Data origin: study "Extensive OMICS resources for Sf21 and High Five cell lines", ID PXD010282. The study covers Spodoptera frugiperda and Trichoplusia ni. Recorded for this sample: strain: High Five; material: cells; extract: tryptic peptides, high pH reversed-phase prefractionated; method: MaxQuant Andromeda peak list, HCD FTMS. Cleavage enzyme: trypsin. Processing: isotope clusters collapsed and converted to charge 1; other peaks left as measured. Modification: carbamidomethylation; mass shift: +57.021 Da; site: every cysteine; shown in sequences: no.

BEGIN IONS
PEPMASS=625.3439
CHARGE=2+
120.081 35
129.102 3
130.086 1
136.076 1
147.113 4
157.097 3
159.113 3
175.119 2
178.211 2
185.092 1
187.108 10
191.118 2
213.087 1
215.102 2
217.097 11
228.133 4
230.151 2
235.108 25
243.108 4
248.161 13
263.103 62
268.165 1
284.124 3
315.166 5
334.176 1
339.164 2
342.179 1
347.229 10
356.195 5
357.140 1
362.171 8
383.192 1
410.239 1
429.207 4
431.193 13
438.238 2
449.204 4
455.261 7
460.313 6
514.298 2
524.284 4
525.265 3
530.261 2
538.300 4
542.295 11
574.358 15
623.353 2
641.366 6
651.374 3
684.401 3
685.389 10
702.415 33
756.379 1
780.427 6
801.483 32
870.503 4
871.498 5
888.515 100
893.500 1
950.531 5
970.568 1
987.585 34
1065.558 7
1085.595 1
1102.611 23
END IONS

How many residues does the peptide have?
The peptide is 11 residues long.

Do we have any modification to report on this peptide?
None to report.

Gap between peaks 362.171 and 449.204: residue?
The difference is 87.033, which corresponds to serine (S), residue mass 87.032.

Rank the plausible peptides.
FDVSVQNLVTK [near certain]

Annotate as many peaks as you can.
y1 at 147.113, y2 at 248.161, y3 at 347.229, y4 at 460.313, y5 at 574.358, y6 at 702.415, y7 at 801.483, y8 at 888.515, y9 at 987.585, y10 at 1102.611, b2 at 263.103, b3 at 362.171, b4 at 449.204, y1-H2O at 129.102, y1-NH3 at 130.086, y2-H2O at 230.151, y6-H2O at 684.401, y6-NH3 at 685.389, y8-H2O at 870.503, b4-H2O at 431.193, b5-H2O at 530.261, a2 at 235.108, a3 at 334.176, internal VS-CO at 159.113, internal VS at 187.108, internal DV at 215.102, internal VQ at 228.133, internal QN at 243.108, internal SVQ at 315.166, internal VQN at 342.179, internal QNL at 356.195, internal SVQN at 429.207, internal VQNL at 455.261, Imm-F at 120.081

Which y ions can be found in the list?
y1, y2, y3, y4, y5, y6, y7, y8, y9 and y10.

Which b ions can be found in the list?
b2, b3 and b4.

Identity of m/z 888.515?
The peak at m/z 888.515 is y8: the last 8 residues (SVQNLVTK), charge 1+.

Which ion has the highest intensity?
Ion: y8. m/z: 888.515. Corresponds to the last 8 residues (SVQNLVTK), charge 1+.